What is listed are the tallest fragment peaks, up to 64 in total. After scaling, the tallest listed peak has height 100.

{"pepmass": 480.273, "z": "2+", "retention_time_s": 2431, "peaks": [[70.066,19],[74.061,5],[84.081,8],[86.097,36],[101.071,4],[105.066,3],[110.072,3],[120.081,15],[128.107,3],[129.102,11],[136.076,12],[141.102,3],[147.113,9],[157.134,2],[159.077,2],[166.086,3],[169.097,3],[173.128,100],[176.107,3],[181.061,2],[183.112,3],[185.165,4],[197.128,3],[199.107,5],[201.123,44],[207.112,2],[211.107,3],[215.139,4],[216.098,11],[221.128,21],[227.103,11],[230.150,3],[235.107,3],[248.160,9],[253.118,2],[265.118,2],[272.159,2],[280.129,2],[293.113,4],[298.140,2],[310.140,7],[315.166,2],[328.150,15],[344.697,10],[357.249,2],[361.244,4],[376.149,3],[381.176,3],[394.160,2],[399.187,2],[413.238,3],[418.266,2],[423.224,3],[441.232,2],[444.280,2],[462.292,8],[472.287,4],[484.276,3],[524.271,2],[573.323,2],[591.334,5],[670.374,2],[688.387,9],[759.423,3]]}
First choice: SLAPETLTK, high, 99%
Chemical formula: C42H74N10O15; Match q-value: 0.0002; Protein: Ribosome assembly protein SQT1 (SQT1, P35184); Position in protein: 260-268; Neutral mass: 958.531 Da; Cleavage: one end was not made by the enzyme; Residues the ladder does not order: S1-L2
Peak labels: 147.11 y1, 248.16 y2, 361.24 y3, 462.29 y4, 591.33 y5, 688.39 y6, 344.70 y6^2, 759.42 y7, 201.12 b2, 272.16 b3, 129.10 y1-H2O, 230.15 y2-H2O, 444.28 y4-H2O, 573.32 y5-H2O, 670.37 y6-H2O, 183.11 b2-H2O, 173.13 a2, 141.10 int(AP-CO), 169.10 int(AP), 197.13 int(TL-H2O), 199.11 int(PE-CO), 215.14 int(TL), 227.10 int(PE), 280.13 int(APE-H2O), 298.14 int(APE), 310.14 int(PET-H2O), 328.15 int(PET), 399.19 int(APET), 441.23 int(PETL), 70.07 imm. P, 74.06 imm. T, 84.08 imm. K-NH3, 86.10 imm. L/I

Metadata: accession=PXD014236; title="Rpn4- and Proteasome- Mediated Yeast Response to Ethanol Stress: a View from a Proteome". Taxonomy: Saccharomyces cerevisiae. Sample conditions: medium: YPD. The digestion used trypsin. The mass spectrometer used for acquisition was Q Exactive HF.